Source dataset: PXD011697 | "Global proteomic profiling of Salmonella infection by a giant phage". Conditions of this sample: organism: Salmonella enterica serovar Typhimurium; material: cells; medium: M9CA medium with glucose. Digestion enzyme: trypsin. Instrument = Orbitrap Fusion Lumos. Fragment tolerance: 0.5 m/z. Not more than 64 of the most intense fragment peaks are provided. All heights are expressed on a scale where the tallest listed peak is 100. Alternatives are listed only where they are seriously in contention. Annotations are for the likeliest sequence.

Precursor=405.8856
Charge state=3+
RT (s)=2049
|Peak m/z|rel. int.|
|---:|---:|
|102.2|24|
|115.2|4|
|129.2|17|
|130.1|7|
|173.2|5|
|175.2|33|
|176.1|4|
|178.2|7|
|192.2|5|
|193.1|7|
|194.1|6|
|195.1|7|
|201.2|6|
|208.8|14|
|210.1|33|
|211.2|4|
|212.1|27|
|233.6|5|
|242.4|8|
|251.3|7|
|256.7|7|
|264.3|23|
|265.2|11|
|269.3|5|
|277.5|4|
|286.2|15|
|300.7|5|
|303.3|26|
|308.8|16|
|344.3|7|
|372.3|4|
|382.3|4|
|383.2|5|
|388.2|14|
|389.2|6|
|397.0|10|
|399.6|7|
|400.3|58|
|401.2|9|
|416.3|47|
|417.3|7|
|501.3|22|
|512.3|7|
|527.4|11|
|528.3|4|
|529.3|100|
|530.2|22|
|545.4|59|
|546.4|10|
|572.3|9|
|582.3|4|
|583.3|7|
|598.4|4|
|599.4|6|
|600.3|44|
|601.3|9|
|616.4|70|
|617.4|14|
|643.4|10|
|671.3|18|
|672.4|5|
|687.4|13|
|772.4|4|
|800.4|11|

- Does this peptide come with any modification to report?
  No modifications to list.

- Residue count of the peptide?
  Its length is 10 residues.

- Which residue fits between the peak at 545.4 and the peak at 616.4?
  The interval measures 71.0 and matches alanine (A), residue mass 71.0.

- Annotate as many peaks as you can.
  175.2: y1 +R, 303.3: y2 +K, 416.3: y3 +L, 208.8: y3++, 545.4: y4 +E, 616.4: y5 +A, 308.8: y5++, 687.4: y6 +A, 344.3: y6++, 286.2: b2 +RE, 400.3: b3 +N, 529.3: b4 +E, 600.3: b5 +A, 300.7: b5++, 671.3: b6 +A, 800.4: b7 +E, 527.4: y4-H2O, 598.4: y5-H2O, 599.4: y5-NH3, 382.3: b3-H2O, 383.2: b3-NH3, 582.3: b5-H2O, 583.3: b5-NH3, 129.2: a1, 372.3: a3, 501.3: a4, 401.2: b3 isotope, 417.3: y3 isotope, 546.4: y4 isotope, 601.3: b5 isotope, 617.4: y5 isotope, 672.4: b6 isotope

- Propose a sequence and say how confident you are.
  1) RENEAAELKR (0.99)

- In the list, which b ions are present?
  b2, b3, b4, b5, b6 and b7.